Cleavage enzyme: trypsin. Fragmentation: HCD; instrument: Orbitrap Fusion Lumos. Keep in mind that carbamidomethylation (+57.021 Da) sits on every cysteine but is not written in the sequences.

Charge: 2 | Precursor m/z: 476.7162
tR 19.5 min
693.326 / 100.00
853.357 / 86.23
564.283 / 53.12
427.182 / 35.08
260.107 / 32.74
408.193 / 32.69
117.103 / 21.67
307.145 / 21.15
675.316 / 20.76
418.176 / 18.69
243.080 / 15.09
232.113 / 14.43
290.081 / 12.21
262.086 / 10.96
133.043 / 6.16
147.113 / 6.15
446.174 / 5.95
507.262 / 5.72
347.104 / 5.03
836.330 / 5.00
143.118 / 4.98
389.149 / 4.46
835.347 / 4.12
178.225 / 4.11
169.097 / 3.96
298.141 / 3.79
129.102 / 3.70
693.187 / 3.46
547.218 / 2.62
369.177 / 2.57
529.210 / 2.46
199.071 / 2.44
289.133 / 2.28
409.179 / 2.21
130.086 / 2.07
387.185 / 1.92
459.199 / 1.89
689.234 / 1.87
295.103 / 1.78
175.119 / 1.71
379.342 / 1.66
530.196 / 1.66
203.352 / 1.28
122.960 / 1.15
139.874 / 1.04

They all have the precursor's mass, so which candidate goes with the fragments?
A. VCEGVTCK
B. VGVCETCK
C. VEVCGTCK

A, that is, VCEGVTCK. How many b and y ions does each candidate match? 11 for A, 5 for B and 5 for C.

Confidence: high, 99%
Peak labels: {"129.102": "y1-H2O", "130.086": "y1-NH3", "133.043": "imm C(cam)", "147.113": "y1", "232.113": "a2", "260.107": "b2", "262.086": "int. TC", "289.133": "y2-H2O", "290.081": "int. CE", "307.145": "y2", "347.104": "int. CEG", "389.149": "b3", "408.193": "y3", "418.176": "y7-H2O++", "427.182": "y7++", "446.174": "b4", "507.262": "y4", "564.283": "y5", "675.316": "y6-H2O", "693.326": "y6", "835.347": "y7-H2O", "836.330": "y7-NH3", "853.357": "y7"}